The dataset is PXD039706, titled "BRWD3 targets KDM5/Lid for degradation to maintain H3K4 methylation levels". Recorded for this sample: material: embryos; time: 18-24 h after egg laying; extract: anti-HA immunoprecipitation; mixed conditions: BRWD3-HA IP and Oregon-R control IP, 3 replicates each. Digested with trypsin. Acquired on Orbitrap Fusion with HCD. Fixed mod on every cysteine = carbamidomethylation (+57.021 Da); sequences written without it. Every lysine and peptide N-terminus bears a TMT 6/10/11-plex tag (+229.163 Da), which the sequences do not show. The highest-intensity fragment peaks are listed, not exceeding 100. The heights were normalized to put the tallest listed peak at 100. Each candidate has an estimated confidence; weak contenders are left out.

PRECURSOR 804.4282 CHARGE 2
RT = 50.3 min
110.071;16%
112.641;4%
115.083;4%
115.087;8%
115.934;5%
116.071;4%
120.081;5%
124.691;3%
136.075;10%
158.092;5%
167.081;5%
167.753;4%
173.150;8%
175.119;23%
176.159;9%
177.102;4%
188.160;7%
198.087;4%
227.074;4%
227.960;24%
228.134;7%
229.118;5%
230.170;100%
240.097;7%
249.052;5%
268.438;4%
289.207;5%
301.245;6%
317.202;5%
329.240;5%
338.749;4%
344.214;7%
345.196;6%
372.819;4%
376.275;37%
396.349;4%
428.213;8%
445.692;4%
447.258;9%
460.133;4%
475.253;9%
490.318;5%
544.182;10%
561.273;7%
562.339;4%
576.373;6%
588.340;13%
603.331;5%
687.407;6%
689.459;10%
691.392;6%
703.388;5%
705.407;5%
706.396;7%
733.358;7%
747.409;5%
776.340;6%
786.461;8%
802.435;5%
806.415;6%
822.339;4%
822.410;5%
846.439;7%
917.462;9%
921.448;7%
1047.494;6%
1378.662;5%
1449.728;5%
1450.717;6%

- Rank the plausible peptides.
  {"NMLVDDNSNK": "almost certain"}

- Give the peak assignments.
  230.17 tag ion | 344.21 b1 | 376.28 y1 | 447.26 a2 | 475.25 b2 | 490.32 y2 | 588.34 b3 | 687.41 b4 | 691.39 y4 | 802.44 b5 | 806.42 y5 | 917.46 b6 | 921.45 y6

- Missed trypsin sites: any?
  It has none.

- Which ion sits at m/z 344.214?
  The peak at m/z 344.214 is the ion b1, which here means the first residue (N), charge 1+.

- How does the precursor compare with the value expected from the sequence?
  The deviation from the calculated m/z of 804.4268 is +1.7 ppm.